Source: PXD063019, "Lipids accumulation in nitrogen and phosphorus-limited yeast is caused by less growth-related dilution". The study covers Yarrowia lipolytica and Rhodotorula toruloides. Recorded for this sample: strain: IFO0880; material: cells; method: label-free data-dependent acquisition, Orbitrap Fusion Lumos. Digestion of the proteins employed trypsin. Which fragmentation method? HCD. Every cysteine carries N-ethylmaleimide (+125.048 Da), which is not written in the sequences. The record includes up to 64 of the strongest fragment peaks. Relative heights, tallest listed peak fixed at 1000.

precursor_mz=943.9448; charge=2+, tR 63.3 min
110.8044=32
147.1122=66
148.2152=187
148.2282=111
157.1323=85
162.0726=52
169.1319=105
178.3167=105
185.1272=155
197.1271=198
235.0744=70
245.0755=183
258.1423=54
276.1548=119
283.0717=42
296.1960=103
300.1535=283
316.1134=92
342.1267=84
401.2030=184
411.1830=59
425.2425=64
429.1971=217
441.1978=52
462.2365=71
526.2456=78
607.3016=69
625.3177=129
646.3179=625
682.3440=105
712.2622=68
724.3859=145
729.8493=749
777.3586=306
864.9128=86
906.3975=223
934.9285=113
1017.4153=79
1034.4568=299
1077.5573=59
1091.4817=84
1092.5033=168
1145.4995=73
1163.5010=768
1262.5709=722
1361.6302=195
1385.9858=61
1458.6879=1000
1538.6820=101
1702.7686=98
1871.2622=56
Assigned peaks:
m/z 147.11: y1 +K
m/z 276.15: y2 +E
m/z 462.24: y3 +W
m/z 646.32: y5 +PS
m/z 777.36: y6 +M
m/z 906.40: y7 +E
m/z 1034.46: y8 +Q
m/z 1163.50: y9 +E
m/z 1262.57: y10 +V
m/z 1361.63: y11 +V
m/z 1458.69: y12 +P
m/z 729.85: y12²⁺
m/z 1702.77: y14 +DE
m/z 185.13: b2 +LA
m/z 300.15: b3 +D
m/z 429.20: b4 +E
m/z 526.25: b5 +P
m/z 625.32: b6 +V
m/z 724.39: b7 +V
m/z 258.14: y2-H2O
m/z 1145.50: y9-H2O
m/z 411.18: b4-H2O
m/z 607.30: b6-H2O
m/z 157.13: a2
m/z 401.20: a4
m/z 169.13: internal PV-CO
m/z 197.13: internal PV
m/z 245.08: internal DE
m/z 296.20: internal PVV
m/z 316.11: internal ADE
m/z 342.13: internal DEP
m/z 441.20: internal DEPV
m/z 682.34: internal PVVEQE
Putative peptide: LADEPVVEQEMPSWEK
How sure: 99%
Next best: n/a
Modified residues: none
Elemental formula: C83H127N19O29S
Mass error: -0.9 ppm
Explained intensity: 83%
Bonds covered: 13 of 15
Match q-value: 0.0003
Neutral mass: 1885.875 Da